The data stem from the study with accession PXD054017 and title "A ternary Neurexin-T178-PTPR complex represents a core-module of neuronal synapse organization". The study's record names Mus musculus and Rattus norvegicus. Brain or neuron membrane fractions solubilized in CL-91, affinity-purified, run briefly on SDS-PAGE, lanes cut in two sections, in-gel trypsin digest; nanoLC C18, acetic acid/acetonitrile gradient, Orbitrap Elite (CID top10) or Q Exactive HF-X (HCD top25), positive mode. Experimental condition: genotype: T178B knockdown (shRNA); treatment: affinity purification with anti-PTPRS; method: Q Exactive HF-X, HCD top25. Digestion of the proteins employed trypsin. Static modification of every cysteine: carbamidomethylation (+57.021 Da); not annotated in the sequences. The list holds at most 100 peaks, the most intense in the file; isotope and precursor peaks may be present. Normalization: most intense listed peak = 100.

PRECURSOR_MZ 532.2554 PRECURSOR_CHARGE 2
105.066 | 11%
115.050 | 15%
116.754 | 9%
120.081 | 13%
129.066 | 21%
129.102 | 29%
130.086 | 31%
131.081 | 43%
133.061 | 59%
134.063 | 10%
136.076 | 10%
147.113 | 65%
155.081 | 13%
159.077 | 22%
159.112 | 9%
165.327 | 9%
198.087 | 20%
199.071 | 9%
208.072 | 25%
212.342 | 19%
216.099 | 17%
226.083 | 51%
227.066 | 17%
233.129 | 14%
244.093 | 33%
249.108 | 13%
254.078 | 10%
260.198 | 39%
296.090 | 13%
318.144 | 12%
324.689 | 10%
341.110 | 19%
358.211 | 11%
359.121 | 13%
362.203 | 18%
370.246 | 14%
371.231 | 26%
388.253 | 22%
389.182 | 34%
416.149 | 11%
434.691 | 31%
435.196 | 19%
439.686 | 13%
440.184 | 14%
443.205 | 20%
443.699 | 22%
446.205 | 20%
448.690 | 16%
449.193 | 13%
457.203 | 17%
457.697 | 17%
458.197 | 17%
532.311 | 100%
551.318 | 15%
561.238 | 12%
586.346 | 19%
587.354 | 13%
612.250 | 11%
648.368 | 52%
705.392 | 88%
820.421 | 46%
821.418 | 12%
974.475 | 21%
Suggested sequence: (+27.99)-SQDGPYQIK, probable
Modified residues: formylation on the N-terminus
Precursor mass error: -1.8 ppm
Bond coverage: 7 of 8
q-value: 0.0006
Explained peaks: y1-H2O = 129.102, y1-NH3 = 130.086, immonium Y = 136.076, y1 = 147.113, int GP = 155.081, a2 = 216.099, b2-H2O = 226.083, b2-NH3 = 227.066, b2 = 244.093, y2 = 260.198, int GPY = 318.144, y5^2 = 324.689, b3-H2O = 341.110, b3 = 359.121, y3-H2O = 370.246, y3-NH3 = 371.231, y3 = 388.253, int PYQ = 389.182, b4 = 416.149, int GPYQ = 446.205, y4 = 551.318, y5 = 648.368, y6 = 705.392, y7 = 820.421, y7 isotope = 821.418